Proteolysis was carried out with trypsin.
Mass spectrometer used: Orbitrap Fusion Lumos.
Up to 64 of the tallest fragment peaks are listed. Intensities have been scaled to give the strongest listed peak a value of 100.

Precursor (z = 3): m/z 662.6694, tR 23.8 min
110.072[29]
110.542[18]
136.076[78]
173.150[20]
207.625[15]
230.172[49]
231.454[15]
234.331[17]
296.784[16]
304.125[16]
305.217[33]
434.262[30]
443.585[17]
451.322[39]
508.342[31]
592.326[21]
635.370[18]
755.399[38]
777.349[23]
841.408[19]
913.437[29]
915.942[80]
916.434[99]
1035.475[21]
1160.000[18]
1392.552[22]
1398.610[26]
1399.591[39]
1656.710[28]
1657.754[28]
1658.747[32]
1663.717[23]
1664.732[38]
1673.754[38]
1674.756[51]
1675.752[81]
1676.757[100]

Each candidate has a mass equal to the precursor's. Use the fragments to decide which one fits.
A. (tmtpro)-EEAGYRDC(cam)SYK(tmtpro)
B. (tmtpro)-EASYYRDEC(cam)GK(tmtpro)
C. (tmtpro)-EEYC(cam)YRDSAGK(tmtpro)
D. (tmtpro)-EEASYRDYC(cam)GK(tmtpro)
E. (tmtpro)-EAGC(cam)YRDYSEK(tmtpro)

B

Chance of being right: 0.99
Marked peaks: 136.076: Y immonium, 305.217: whole tag, 434.262: b1, 451.322: y1, 508.342: y2, 592.326: b3, 755.399: b4